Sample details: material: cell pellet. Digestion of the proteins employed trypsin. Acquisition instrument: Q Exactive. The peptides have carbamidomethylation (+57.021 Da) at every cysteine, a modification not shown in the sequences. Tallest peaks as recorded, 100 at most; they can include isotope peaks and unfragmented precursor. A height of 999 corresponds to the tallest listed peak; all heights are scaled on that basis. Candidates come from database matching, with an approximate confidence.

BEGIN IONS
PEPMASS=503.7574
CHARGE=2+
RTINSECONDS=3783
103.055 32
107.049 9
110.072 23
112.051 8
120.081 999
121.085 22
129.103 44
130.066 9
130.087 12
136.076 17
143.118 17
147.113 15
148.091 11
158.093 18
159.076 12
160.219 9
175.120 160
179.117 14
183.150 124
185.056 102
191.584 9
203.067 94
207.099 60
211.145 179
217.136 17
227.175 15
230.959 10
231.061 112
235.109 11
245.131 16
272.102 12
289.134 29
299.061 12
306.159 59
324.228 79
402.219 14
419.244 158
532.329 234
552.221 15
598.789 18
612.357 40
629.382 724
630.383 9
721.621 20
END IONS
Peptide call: DDFPLLMR
Certainty: 99%
PTMs: none
Molecular formula: C45H71N11O13S
Calculated mass: 1005.4954 Da
Matched intensity: 86%
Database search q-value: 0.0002
Neutral mass: 1005.500 Da
Order taken from the database: none
Identified fragments:
175.120	y1
306.159	y2
419.244	y3
532.329	y4
629.382	y5
231.061	b2
158.093	y1-NH3
289.134	y2-NH3
402.219	y3-NH3
612.357	y5-NH3
203.067	a2
183.150	internal-PL-CO
211.145	internal-PL
217.136	internal-LM-CO
227.175	internal-LL
245.131	internal-LM
324.228	internal-PLL
120.081	imm(F)
121.085	imm(F) iso1
630.383	y5 iso1